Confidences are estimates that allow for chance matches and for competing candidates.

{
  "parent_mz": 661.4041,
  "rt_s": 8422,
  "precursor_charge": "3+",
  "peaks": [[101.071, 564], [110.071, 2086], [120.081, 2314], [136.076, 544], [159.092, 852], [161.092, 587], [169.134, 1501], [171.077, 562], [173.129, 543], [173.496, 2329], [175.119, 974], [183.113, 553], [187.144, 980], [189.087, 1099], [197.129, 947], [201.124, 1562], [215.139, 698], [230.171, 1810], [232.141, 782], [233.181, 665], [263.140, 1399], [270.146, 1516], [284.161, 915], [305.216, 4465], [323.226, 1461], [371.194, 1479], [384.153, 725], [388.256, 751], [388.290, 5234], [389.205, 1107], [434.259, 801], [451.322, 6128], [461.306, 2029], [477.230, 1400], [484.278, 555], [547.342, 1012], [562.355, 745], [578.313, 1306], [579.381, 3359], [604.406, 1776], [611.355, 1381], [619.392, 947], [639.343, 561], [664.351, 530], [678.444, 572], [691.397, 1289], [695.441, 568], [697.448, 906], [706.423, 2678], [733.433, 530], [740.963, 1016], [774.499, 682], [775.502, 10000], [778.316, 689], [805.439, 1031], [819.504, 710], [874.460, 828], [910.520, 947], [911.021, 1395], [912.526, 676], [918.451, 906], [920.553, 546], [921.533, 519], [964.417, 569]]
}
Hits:
1) STVTLSWK(+304.21)PVQK(+304.21) (confident)
Formula: C79[13C]14H154N18[15N]4O24
Matched intensity: 46%
Cleavages seen: 9 of 11
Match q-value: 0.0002
Observed mass: 1981.190 Da
Matched peaks:
451.32	y(1)
579.38	y(2)
678.44	y(3)
775.50	y(4)
388.26	y(4)(2+)
604.41	y(5)(2+)
697.45	y(6)(2+)
740.96	y(7)(2+)
189.09	b(2)
389.21	b(4)
562.36	y(2)-NH3
171.08	b(2)-H2O
270.15	b(3)-H2O
371.19	b(4)-H2O
484.28	b(5)-H2O
161.09	a(2)
706.42	int SWK(+304.21)
819.50	int LSWK(+304.21)
101.07	imm(Q)
159.09	imm(W)
305.22	cleaved tag

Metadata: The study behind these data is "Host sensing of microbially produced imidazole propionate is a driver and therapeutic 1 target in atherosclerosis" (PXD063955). Organism(s): Mus musculus. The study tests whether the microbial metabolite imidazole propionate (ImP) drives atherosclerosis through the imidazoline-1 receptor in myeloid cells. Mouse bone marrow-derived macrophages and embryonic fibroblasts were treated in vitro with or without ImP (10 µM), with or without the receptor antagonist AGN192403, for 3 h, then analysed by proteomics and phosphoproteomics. enzyme=trypsin. MS/MS on Orbitrap Fusion, fragmentation by HCD.